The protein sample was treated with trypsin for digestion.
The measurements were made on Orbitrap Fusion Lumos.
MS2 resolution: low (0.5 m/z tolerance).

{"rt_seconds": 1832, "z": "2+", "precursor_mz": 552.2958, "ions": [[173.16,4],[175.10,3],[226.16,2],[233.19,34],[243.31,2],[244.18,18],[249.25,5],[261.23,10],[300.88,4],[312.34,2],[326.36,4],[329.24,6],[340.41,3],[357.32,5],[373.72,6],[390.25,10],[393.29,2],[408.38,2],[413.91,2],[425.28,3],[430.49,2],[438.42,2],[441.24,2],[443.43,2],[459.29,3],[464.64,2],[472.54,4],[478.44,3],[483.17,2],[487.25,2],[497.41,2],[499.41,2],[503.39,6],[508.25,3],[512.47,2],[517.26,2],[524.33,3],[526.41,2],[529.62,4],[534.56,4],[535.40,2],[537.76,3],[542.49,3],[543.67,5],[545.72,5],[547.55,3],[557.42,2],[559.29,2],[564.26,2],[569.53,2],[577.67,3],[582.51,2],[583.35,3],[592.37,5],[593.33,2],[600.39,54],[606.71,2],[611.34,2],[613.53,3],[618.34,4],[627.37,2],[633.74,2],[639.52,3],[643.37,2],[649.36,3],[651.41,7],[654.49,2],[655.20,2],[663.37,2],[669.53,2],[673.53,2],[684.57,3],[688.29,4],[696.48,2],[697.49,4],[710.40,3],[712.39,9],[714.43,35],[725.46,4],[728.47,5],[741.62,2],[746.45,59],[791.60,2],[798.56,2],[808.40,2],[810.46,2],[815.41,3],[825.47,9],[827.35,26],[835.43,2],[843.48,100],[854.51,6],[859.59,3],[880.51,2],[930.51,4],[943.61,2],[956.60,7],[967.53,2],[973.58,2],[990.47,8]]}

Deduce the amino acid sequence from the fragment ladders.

A neutral mass of 1102.577 Da follows from the precursor at m/z 552.2958 with charge 2+.

y series, C-terminal end first, starting from the mass of water plus a proton (19.018):
y1 175.10: +156.08 = R
y 503.39: +328.29 = an open gap
y 600.39: +97.00 = P
y 714.43: +114.04 = N
y 843.48: +129.05 = E
y 956.60: +113.12 = L/I
The last y ion falls 146.98 short of MH+, which corresponds to F

Sequence with mass gaps: FLENP<328.29>R. L = Leu or Ile.

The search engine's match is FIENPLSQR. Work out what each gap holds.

LSQ weighs 328.175, for the gap of 328.29.
Its calculated mass is 1102.577 Da, and the precursor gives 1102.577.

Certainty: 99%
Assignments: 175.10: y1, 233.19: a2, 244.18: b2-NH3, 261.23: b2, 390.25: y3 or b3, 503.39: y4, 600.39: y5, 714.43: y6, 825.47: y7-H2O, 843.48: y7, 956.60: y8